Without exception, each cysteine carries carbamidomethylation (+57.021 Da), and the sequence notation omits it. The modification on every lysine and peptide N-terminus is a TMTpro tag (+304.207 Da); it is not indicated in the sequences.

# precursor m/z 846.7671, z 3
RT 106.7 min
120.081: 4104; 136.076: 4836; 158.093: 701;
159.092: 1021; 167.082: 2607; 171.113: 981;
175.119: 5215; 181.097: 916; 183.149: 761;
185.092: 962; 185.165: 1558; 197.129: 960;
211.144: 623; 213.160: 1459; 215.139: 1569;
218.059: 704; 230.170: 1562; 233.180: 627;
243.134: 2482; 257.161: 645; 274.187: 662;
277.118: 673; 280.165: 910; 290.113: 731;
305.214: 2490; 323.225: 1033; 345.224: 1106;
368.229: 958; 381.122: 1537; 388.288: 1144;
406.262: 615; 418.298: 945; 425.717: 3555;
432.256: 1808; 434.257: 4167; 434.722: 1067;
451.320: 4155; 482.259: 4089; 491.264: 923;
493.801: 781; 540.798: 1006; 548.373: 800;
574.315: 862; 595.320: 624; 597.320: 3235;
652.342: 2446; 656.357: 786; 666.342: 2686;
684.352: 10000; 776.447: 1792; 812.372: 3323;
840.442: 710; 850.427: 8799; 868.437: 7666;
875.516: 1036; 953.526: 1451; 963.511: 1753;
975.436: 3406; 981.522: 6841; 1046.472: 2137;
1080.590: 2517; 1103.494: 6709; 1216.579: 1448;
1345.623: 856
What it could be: {"EYSPSLVLELGAYCGYSAVR": "99%"}
Calculated monoisotopic mass: 2537.2797 Da
Mass error: -0.1 ppm
Taxon: Rattus norvegicus
Observed mass: 2537.279 Da
Residues whose order the peaks leave open: P4-S5
Labelled peaks:
175.12 → y1
274.19 → y2
345.22 → y3
432.26 → y4
595.32 → y5
652.34 → y6
812.37 → y7
975.44 → y8
1046.47 → y9
1103.49 → y10
1216.58 → y11
1345.62 → y12
434.26 → b1
597.32 → b2
684.35 → b3
868.44 → b5
981.52 → b6
1080.59 → b7
158.09 → y1-NH3
257.16 → y2-NH3
666.34 → b3-H2O
850.43 → b5-H2O
963.51 → b6-H2O
406.26 → a1
656.36 → a3
840.44 → a5
953.53 → a6
167.08 → int SP-H2O
171.11 → int LG
185.09 → int SP
185.17 → int LV-CO
213.16 → int LV
215.14 → int LE-CO
218.06 → int CG
243.13 → int LE
381.12 → int YCG
136.08 → imm(Y)
305.21 → cleaved tag

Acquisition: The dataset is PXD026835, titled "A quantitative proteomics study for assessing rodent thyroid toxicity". Taxon: Rattus norvegicus. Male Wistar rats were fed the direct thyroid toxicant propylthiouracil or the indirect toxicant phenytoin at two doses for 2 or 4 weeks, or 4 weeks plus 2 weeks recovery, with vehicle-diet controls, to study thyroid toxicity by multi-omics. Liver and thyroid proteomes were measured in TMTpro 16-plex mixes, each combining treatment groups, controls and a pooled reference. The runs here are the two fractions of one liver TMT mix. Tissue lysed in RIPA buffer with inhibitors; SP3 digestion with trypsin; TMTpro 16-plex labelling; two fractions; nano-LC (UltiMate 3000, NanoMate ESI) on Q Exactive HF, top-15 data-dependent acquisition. Experimental condition: strain: Wistar (RjHan:WI), male; material: liver; fraction: 2. The enzyme used for digestion was trypsin. Fragmentation by HCD; spectra measured on Q Exactive HF.